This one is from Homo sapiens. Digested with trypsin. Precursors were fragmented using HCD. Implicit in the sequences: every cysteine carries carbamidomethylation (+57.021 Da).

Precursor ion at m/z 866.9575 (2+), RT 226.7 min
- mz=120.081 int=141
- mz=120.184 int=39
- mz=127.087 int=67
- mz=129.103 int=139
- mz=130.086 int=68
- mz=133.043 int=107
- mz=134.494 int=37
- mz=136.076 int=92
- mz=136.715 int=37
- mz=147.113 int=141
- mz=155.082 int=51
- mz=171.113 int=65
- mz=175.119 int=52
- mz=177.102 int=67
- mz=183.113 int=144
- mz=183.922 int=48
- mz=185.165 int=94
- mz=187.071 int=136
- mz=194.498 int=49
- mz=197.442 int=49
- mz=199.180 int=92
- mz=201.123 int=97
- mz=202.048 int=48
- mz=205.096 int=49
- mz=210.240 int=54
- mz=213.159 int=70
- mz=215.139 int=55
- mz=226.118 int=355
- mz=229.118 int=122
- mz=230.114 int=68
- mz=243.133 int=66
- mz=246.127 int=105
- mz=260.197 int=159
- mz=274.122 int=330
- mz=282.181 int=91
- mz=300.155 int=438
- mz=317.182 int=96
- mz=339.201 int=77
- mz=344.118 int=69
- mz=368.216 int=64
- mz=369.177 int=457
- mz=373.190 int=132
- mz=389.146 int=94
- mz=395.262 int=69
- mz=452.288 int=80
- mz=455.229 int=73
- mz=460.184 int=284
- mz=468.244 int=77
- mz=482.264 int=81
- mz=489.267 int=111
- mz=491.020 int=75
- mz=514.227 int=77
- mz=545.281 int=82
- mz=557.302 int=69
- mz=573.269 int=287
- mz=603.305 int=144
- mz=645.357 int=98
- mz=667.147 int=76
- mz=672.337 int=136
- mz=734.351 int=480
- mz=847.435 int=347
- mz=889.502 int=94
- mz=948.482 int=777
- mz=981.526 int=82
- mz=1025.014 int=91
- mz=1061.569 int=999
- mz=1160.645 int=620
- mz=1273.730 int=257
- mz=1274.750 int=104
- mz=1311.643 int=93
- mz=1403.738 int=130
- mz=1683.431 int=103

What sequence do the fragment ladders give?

The precursor, m/z 866.9575 with charge state 2+, has neutral mass 1731.900 Da.

For the y series, read from the C-terminus and start from water plus a proton (19.018):
y1 147.113: +128.095 = K
y2 260.197: +113.084 = L/I
y? 489.267: +229.070 = a gap consistent with D + N
y? 603.305: +114.038 = N
y? 734.351: +131.046 = M
y? 847.435: +113.084 = L/I
y? 948.482: +101.047 = T
y? 1061.569: +113.087 = L/I
y? 1160.645: +99.076 = V
y? 1273.730: +113.085 = L/I
Interval from the last y ion to the full peptide (MH+): 459.18 = unidentified residues

b series (read from the N-terminus; start 1.007, a proton):
b? 187.071: +186.064 = a gap consistent with W, or A + D, or E + G
b? 300.155: +113.084 = L/I
b? 460.184: +160.029 = C(+57.02)
b? 573.269: +113.085 = L/I
b? 672.337: +99.068 = V

That gives <gap 186.064>LCLVLTLMN<gap 229.070>LK; these steps do not settle the rest. Read L as L or I.

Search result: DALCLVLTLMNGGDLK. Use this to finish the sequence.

186.064 Da is DA, whose residues add up to 186.064.
229.070 Da is GGD, whose residues add up to 229.070.
Total: 1731.890 Da calculated, 1731.900 Da from the precursor.

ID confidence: 90%
Lower-ranked matches: DALCLVLTIMNGGDLK (prob. 10%)
Identified fragments, taking the likeliest candidate: {"y1": 147.113, "y2": 260.197, "y5": 489.267, "y6": 603.305, "y7": 734.351, "y8": 847.435, "y9": 948.482, "y10": 1061.569, "y11": 1160.645, "y12": 1273.730, "b2": 187.071, "b3": 300.155, "b4": 460.184, "b5": 573.269, "b6": 672.337, "y1-H2O": 129.103, "y1-NH3": 130.086, "int LV-CO": 185.165, "int DL-CO": 201.123, "int LV": 213.159, "int LT": 215.139, "int DL": 229.118, "int LC-CO": 246.127, "int LC": 274.122, "int NGGD": 344.118, "int CLV": 373.190, "immonium C(cam)": 133.043}